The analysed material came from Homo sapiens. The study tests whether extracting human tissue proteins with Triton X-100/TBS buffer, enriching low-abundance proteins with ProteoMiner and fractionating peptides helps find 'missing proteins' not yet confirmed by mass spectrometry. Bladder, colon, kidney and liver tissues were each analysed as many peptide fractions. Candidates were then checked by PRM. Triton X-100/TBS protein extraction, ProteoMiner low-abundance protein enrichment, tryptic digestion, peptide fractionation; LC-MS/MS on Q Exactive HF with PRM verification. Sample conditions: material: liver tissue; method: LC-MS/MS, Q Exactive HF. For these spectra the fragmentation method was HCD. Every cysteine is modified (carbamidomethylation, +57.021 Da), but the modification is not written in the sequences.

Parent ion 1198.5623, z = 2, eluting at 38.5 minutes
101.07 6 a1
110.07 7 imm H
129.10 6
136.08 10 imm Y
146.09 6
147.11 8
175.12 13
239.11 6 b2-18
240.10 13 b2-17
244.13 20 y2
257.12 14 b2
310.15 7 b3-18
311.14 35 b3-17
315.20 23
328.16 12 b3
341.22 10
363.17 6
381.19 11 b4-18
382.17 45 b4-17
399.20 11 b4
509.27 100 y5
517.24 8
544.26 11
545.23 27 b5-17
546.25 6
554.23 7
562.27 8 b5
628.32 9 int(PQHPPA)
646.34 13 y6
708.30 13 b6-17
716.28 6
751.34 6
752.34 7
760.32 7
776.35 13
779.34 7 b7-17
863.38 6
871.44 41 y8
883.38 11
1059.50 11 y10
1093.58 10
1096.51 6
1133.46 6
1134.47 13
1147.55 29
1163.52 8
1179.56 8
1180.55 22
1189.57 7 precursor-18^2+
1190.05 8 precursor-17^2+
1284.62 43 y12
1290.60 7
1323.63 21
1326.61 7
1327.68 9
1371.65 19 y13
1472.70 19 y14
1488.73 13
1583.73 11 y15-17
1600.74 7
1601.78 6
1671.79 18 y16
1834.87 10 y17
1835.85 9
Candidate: QQAAYYAQTSPQGMPQHPPAPQ (confidence 0.99)
Modified residues: none; Molecular formula: C105H154N30O33S; Theoretical neutral mass: 2395.1015 Da; Precursor error: +3.6 ppm; Explained intensity: 62%; Cleavages seen: 13 of 21; Source protein: Far upstream element-binding protein 1 (FUBP1, Q96AE4); Order taken from the database: A7-Q8, P11-Q12, G13-M14, P15-Q16, P18-A20, P21-Q22